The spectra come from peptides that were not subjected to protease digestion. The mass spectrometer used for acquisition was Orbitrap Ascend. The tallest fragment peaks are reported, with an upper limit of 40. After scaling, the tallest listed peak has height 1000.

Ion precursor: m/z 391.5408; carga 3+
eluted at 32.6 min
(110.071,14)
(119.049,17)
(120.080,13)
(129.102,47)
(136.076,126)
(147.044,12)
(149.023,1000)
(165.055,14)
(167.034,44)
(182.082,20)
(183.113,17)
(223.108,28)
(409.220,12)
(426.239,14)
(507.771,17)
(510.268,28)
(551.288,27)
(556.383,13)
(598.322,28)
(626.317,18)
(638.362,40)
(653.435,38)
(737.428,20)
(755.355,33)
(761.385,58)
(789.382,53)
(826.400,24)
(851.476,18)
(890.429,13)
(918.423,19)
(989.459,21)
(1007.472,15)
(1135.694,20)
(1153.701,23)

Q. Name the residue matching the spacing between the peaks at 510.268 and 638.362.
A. The spacing comes out at 128.094. That corresponds to lysine (K), residue mass 128.095.

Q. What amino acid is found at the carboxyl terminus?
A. That is arginine (R).

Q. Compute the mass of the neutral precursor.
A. (m/z − 1.00728) × 3 = 1171.601 Da.

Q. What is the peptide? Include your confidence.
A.
#1 ASYNVKTAYR [very strong]

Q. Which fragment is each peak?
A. 409.220: y3, 510.268: y4, 638.362: y5, 737.428: y6, 851.476: y7, 426.239: y7++, 507.771: y8++, 551.288: y9++, 136.076: imm. Y

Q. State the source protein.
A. AT-rich interactive domain-containing protein 4A (ARID4A, P29374), residues 381 to 390.

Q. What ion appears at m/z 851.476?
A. m/z 851.476 is assigned as y7, that is, the last 7 residues (NVKTAYR), charge 1+.

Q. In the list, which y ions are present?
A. y3, y4, y5, y6, y7, y8 and y9.